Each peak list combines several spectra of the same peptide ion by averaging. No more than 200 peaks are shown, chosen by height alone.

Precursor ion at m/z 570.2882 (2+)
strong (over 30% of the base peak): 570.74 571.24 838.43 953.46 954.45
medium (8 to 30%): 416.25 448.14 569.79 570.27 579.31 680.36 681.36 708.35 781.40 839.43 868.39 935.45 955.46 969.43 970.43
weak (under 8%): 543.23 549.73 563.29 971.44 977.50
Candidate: SVN[Deamidated]GTTYAGIR (prob. 99%)
Calculated monoisotopic mass: 1138.5619 Da
Explained intensity: 59%
Cleavages seen: 6 of 10
Peak annotations: [(416.25, "y4"), (543.23, "b6-H2O"), (570.27, "prec^2"), (579.31, "y5"), (680.36, "y6"), (681.36, "y6 iso1"), (781.40, "y7"), (838.43, "y8"), (839.43, "y8 iso1"), (953.46, "y9"), (954.45, "y9 iso1"), (955.46, "y9 iso2")]

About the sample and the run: Source organism: Zea mays. Fragmentation technique: CID.